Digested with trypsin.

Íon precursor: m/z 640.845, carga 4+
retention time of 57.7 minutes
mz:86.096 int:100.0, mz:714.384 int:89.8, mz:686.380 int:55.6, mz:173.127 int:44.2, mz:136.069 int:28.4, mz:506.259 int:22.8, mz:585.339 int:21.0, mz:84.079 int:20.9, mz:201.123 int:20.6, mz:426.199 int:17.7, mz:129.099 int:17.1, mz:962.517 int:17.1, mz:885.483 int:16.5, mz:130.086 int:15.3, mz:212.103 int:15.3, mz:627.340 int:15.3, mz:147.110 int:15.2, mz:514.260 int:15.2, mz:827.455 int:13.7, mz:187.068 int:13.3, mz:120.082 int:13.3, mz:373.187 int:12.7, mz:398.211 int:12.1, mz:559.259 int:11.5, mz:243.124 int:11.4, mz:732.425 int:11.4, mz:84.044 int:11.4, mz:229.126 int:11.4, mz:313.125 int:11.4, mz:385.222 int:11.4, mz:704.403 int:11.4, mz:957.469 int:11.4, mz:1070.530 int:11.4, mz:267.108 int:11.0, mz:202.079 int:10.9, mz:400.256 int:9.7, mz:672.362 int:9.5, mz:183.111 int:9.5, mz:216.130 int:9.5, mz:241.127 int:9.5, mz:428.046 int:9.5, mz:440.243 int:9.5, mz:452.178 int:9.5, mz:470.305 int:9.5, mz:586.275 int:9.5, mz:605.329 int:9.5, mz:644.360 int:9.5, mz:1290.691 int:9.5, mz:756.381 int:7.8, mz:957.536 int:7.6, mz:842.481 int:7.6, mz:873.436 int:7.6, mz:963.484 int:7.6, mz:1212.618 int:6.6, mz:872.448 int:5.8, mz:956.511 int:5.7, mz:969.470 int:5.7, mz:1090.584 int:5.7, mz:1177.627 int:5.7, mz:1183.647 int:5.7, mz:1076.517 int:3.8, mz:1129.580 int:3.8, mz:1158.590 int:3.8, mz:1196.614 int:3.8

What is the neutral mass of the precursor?
The value is 2559.351 Da, the product of (m/z − 1.00728) and 4.

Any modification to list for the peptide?
None to report.

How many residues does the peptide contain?
Peptide length = 23 residues.

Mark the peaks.
- 147.11: y1 +K
- 506.26: y4 +EVM
- 732.43: y6 +II
- 962.52: y8 +DD
- 1090.58: y9 +K
- 1177.63: y10 +S
- 1290.69: y11 +L
- 201.12: b2 +SL
- 470.31: b4 +LR
- 585.34: b5 +D
- 714.38: b6 +E
- 827.46: b7 +I
- 956.51: b8 +E
- 129.10: y1-18
- 130.09: y1-17
- 183.11: b2-18
- 627.34: b12-17^2
- 173.13: a2
- 686.38: a6
- 187.07: internal-EG
- 202.08: internal-GSG
- 216.13: internal-SK
- 385.22: internal-LRD
- 514.26: internal-LRDE
- 84.04: Imm-E-18
- 84.08: Imm-K-17
- 86.10: Imm-L/I

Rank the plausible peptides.
- SLLRDEIEGSGILSKDDIIEVMK: 0.99

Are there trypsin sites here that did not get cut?
The missed-cleavage count is 2, with no cut after R4 and K15.

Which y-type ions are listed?
y1, y4, y6, y8, y9, y10 and y11.